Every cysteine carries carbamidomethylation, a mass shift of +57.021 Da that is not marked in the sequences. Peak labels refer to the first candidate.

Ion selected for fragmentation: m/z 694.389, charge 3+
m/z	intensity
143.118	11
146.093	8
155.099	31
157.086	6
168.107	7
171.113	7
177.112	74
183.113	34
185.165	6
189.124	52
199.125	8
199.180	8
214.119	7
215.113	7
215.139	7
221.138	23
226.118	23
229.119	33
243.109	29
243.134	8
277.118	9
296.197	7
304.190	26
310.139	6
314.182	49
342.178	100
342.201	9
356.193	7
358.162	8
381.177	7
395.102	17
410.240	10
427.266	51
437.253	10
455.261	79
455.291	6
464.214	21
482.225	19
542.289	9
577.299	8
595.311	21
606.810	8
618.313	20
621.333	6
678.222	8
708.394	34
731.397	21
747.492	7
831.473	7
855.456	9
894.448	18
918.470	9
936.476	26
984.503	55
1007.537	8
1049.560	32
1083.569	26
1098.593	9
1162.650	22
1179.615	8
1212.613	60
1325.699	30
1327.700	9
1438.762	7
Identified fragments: y2 +AV 189.124, b4 243.109, b5 +V 342.178, b6 +I 455.261, b11 936.476, b12 +L 1049.560, b13 +L 1162.650, b15 +FE 1438.762, y2-H2O 171.113, b6-H2O 437.253, b11-H2O 918.470, a4 215.113, a5 314.182, a6 427.266, internal-GGV 214.119, internal-PPN[Deamidated] 310.139, internal-VEL 342.201, internal-EVE 358.162, internal-PPN[Deamidated]A 381.177, internal-PPN[Deamidated]AT 482.225, internal-PPN[Deamidated]ATL 595.311
ID: GAGGVIPPN[Deamidated]ATLLFEVELLAV, probability 85% or something else, probability 15%
Modifications: deamidation on N9 | Chemical formula: C97H157N21O29 | Calculated monoisotopic mass: 2080.1456 Da | Intensity explained: 43% | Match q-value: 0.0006 | From protein: Peptidyl-prolyl cis-trans isomerase (H16_A2790, Q0K802) | Position in protein: 95-115 | Measured neutral mass: 2080.145 Da | Order not shown by the fragments: G1-G4, P7-T11, F14-E15, V16-L19, A20-V21

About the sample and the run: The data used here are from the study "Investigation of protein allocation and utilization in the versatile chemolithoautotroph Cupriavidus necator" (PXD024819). Material from Cupriavidus necator H16 was analysed. The sample: strain: H16 (DSM 428); genome: GCA_000009285.2; material: whole cells; setting: chemostat steady state; medium: minimal medium, ammonium limitation (fructose carbon source); dilution rate: 0.25 per hour. Peptides were generated by digestion with trypsin. Precursors were fragmented using HCD; instrument: Q Exactive HF.